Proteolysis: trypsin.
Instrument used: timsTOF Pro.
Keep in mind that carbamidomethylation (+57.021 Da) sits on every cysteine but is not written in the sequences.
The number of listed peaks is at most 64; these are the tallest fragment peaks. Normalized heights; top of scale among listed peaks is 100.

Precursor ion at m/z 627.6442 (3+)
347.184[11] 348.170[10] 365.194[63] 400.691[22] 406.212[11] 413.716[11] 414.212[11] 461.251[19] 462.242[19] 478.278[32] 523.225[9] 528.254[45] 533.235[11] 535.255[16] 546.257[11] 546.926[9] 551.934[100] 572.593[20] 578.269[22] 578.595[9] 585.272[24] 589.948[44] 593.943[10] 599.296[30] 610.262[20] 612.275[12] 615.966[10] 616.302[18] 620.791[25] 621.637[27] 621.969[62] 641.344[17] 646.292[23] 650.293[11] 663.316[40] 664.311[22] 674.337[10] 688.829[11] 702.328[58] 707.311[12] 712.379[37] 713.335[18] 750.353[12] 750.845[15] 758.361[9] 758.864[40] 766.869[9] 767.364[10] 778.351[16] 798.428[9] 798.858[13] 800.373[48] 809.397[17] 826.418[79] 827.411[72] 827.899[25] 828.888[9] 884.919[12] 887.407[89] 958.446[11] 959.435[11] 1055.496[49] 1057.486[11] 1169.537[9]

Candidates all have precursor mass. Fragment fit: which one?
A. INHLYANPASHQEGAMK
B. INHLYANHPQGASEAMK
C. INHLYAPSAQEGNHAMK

A, peptide INHLYANPASHQEGAMK. The b and y ion matches total 22 for A, 14 for B and 10 for C.

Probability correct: 99%
Labelled peaks:
347.184 b3-H2O
348.170 b3-NH3
365.194 b3
400.691 y7 2+
406.212 y4
413.716 b7 2+
414.212 internal-HLY
461.251 b4-NH3
462.242 b8 2+
478.278 b4
528.254 y10 2+
535.255 y5
551.934 y15 3+
585.272 y11 2+
589.948 y16 3+
612.275 y12-NH3 2+
620.791 y12 2+
621.637 precursor-H2O 3+
621.969 precursor-NH3 3+
641.344 b5
646.292 y6-NH3
650.293 internal-PASHQE
663.316 y6
702.328 y13 2+
712.379 b6
750.353 y14-NH3 2+
758.361 b14-NH3 2+
758.864 y14 2+
766.869 b14 2+
767.364 b14 2+ 13C
798.428 a7
800.373 y7
809.397 b7-NH3
826.418 b7
887.407 y8
958.446 y9
1055.496 y10
1169.537 y11